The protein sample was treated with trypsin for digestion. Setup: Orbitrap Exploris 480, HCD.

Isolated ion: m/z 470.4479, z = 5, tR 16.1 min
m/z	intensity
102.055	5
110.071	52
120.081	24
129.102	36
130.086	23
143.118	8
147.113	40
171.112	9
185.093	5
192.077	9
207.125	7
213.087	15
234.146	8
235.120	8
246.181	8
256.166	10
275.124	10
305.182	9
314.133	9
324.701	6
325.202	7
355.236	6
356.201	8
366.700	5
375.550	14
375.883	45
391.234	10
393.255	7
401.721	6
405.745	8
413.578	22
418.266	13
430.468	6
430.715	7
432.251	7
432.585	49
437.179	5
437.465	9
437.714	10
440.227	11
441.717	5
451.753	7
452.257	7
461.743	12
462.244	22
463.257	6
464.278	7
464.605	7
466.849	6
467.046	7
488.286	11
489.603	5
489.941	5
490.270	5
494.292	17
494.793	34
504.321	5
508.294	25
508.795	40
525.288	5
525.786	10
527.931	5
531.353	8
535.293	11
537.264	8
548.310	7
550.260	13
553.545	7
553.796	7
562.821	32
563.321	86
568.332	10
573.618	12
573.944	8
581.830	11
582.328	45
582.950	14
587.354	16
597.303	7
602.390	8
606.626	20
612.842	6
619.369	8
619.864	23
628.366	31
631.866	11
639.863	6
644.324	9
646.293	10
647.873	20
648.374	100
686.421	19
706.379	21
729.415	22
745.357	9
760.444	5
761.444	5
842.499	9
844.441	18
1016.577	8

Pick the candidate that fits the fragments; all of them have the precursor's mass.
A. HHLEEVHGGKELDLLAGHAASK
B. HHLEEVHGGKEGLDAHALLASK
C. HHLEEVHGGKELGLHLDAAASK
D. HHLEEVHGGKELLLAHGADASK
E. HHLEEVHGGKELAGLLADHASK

Option B. A count of matched b and y ions gives 11 for A, 20 for B, 12 for C, 11 for D and 11 for E.

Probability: 99%
Peak identities:
- imm. E, 102.055
- imm. H, 110.071
- y1-H2O+, 129.102
- y1-NH3+, 130.086
- y1+, 147.113
- y2+, 234.146
- b2+, 275.124
- y3+, 305.182
- y8++, 405.745
- y4+, 418.266
- b7++, 441.717
- y9++, 463.257
- precursor-H2O^5, 466.849
- precursor-NH3^5, 467.046
- y15+++, 489.603
- y15+++ iso1, 489.941
- y5+, 531.353
- y16+++, 535.293
- b15+++, 537.264
- y11++, 548.310
- b16+++, 582.950
- y6+, 602.390
- b17+++, 606.626
- y12++, 612.842
- b18+++, 644.324
- b5+, 646.293
- b6+, 745.357
Probable co-eluting peptide: VGVVVGVANK (2+, m/z 471.29): b3+ 256.166, b4+ 355.236, y5+ 488.286, y6+ 587.354, y7+ 686.421